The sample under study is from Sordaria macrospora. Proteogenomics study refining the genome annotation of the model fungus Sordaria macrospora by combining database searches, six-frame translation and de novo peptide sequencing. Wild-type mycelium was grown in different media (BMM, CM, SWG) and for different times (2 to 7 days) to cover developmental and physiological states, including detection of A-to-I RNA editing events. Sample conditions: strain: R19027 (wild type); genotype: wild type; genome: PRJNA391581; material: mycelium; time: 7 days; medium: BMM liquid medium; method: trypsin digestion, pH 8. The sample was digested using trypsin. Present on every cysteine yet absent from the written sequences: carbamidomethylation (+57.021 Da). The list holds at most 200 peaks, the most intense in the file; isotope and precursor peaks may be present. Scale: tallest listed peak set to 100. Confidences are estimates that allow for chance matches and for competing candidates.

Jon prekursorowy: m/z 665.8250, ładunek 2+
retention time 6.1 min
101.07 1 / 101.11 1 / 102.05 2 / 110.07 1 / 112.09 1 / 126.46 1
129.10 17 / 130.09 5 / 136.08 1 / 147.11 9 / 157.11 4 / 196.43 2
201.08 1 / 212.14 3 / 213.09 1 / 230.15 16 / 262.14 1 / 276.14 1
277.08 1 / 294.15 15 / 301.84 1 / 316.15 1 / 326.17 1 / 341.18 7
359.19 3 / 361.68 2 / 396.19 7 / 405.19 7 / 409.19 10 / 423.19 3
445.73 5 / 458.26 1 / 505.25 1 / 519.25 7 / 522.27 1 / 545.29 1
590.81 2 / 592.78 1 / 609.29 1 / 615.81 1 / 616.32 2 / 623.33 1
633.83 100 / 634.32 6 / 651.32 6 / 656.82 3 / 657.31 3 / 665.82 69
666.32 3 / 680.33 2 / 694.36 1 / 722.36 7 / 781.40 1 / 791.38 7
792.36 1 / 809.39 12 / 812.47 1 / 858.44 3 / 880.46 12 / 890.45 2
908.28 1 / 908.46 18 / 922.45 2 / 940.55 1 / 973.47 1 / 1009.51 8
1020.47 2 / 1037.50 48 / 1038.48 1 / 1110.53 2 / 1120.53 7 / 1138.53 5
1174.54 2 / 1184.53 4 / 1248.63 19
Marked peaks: y1 +K (147.11); y2 +M(+15.99) (294.15); y3 +E (423.19); y5 +SV (609.29); y6 +A (680.33); y8 +LE (922.45); y10 +HD (1174.54); b3 +RHD (409.19); b4 +L (522.27); b5 +E (651.32); b5^2+ (326.17); b6 +A (722.36); b6^2+ (361.68); b7 +S (809.39); b7^2+ (405.19); b8 +V (908.46); b9 +E (1037.50); b9^2+ (519.25); b10 +M(+15.99) (1184.53); y1-H2O (129.10); y1-NH3 (130.09); y2-CH4SO (230.15); y2-H2O (276.14); y3-CH4SO (359.19); y4-CH4SO (458.26); y5-CH4SO (545.29); y10-CH4SO (1110.53); b4-NH3 (505.25); b7-H2O (791.38); b7-NH3 (792.36); b7-H2O^2+ (396.19); b8-H2O (890.45); b8-H2O^2+ (445.73); b9-NH3 (1020.47); b10-CH4SO (1120.53); a5 (623.33); a6 (694.36); a7 (781.40); a8 (880.46); a9 (1009.51); p-CH4SO^2+ (633.83); p-H2O^2+ (656.82); p-NH3^2+ (657.31); p^2+ (665.82); EM(+15.99) internal (277.08); SVE internal (316.15); imm. K (101.11); imm. E (102.05); imm. H (110.07); imm. R-NH3 (112.09); p-CH4SO^2+ isotope (634.32); p^2+ isotope (666.32)
Possible sequences:
  RHDLEASVEM(+15.99)K: secure, 99%
Theoretical neutral mass: 1329.6347 Da | Explained intensity: 88% | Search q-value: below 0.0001 | Protein: Clustered mitochondria protein homolog (CLU1, A0A8S8ZTN5) | Protein's organism: Sordaria macrospora | Neutral mass: 1329.635 Da | Stretches of unproven order: H2-D3